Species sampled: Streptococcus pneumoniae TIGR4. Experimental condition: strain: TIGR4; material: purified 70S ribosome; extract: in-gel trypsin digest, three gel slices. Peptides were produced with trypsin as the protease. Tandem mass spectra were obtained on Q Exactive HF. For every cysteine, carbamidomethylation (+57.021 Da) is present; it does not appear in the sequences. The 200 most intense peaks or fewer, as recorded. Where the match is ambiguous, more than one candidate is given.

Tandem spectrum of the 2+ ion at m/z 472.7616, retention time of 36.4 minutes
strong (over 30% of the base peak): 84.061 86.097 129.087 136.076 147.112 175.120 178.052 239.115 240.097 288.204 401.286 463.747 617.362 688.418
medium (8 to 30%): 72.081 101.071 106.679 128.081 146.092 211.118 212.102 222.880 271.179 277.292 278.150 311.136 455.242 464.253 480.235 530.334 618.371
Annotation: 175.120 = y1, 288.204 = y2, 401.286 = y3, 530.334 = y4, 617.362 = y5, 271.179 = y2-NH3, 239.115 = b2-H2O, 240.097 = b2-NH3, 311.136 = b3-NH3, 101.071 = a1, 86.097 = immonium L/I, 618.371 = y5 isotope
Call: QQASELIR
ID confidence: 0.99
Next best: none
Modified residues: none; Theoretical neutral mass: 943.5087 Da; Error: -0.0 ppm; Explained intensity: 40%; Bonds covered: 5 of 7; From protein: Rqc2 homolog RqcH (rqcH, Q8DQ36); Stretches of unproven order: Q1-A3